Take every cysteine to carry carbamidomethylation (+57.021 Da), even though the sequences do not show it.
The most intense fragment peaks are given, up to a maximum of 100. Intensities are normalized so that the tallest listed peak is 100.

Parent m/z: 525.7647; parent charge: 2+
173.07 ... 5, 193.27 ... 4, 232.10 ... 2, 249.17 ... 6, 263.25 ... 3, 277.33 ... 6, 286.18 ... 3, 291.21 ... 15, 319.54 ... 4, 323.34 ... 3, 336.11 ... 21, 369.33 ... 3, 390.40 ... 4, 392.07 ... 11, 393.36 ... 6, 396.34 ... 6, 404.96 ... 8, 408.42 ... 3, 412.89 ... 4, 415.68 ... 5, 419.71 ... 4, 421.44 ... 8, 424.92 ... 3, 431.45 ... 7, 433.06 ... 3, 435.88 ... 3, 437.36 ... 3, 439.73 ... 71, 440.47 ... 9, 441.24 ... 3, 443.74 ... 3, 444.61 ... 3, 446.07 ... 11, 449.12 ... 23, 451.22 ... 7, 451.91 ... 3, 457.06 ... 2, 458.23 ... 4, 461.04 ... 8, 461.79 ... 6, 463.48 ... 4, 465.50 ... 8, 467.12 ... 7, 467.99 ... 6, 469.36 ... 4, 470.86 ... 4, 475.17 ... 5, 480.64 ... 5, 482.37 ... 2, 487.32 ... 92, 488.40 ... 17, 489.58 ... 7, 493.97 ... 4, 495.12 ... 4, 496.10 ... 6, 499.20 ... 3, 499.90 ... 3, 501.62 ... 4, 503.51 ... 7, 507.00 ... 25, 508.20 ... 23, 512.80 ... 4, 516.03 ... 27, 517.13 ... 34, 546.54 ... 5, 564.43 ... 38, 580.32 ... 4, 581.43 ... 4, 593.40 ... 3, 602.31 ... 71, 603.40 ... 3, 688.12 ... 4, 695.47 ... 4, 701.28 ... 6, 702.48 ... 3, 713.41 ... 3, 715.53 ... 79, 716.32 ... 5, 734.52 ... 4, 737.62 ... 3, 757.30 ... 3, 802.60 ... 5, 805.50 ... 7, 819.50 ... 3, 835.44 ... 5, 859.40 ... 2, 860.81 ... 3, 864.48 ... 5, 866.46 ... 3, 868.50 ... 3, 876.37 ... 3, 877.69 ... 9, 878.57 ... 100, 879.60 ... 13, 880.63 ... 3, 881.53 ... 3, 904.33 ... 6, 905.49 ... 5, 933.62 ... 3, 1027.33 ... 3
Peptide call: TAYLDPASGR
Chance of being right: 99%
Alternatives: -
PTMs: none | Calculated monoisotopic mass: 1049.5142 Da | Bond coverage: 7 of 9 | Protein match: GMC oxidoreductase (M408DRAFT_14623, A0A0C3BIX6) | Taxon: Serendipita vermifera | Order not shown by the fragments: T1-A2, A7-S8
Fragment assignments: 232.10 [y2] | 390.40 [y4] | 487.32 [y5] | 602.31 [y6] | 715.53 [y7] | 878.57 [y8] | 439.73 [y8²⁺] | 173.07 [b2] | 336.11 [b3] | 449.12 [b4] | 564.43 [b5] | 819.50 [b8] | 876.37 [b9] | 517.13 [prec-H2O²⁺] | 488.40 [y5 M+1] | 603.40 [y6 M+1] | 879.60 [y8 M+1]

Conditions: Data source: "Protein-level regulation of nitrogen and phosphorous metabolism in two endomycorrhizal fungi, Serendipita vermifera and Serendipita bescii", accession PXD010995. Taxonomy: Serendipita vermifera MAFF 305830. The sample: method: 2D LC-MS/MS, LTQ Orbitrap. Peptides were generated by digestion with trypsin. The fragment scans are low resolution (about ±0.5 m/z).